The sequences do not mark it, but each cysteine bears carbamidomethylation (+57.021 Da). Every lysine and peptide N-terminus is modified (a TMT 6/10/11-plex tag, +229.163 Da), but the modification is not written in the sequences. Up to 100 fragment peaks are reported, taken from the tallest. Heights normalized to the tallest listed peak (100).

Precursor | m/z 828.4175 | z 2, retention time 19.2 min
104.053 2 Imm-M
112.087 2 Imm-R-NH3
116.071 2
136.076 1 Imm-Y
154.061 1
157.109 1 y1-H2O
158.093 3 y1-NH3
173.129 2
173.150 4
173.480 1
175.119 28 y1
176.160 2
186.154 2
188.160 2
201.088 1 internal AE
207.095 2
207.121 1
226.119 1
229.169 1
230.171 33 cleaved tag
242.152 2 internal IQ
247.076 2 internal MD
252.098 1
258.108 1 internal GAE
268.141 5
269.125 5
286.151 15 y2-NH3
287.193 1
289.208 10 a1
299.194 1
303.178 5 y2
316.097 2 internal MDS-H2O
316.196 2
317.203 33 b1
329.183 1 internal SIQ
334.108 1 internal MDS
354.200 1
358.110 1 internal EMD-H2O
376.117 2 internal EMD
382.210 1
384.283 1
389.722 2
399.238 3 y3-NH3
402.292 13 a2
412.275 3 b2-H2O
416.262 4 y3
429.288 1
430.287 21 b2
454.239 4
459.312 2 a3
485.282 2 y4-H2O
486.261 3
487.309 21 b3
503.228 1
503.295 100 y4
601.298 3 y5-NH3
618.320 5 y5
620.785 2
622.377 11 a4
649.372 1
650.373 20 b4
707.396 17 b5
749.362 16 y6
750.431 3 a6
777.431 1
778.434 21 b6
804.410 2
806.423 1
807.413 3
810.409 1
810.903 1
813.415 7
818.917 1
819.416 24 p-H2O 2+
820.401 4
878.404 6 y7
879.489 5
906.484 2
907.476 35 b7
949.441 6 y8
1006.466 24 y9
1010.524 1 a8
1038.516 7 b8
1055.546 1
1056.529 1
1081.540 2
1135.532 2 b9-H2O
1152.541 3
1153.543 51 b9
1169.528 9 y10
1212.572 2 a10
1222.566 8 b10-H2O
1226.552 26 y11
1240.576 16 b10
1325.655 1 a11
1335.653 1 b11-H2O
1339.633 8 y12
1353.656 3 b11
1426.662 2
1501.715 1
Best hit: SLGYGAEMDSIQR
How sure: confident
Monoisotopic mass: 1654.8188 Da | Precursor error: +1.0 ppm | Intensity explained: 87% | Bonds covered: 12 of 12 | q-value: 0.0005 | Protein match: Peptidase M11 gametolysin domain-containing protein (CHLRE_09g396772v5, A0A2K3DEM9) | Residues: 240-252 | Species: Chlamydomonas reinhardtii | Precursor neutral mass: 1654.820 Da | Order not fixed by the main ion series: none

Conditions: Sample source (organism): Chlamydomonas reinhardtii. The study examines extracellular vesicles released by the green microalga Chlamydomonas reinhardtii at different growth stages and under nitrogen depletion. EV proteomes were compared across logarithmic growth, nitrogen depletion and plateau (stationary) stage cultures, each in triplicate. The sample: material: extracellular vesicles from culture medium. The peptides result from digestion with trypsin. Run on Orbitrap Fusion, fragmented with HCD.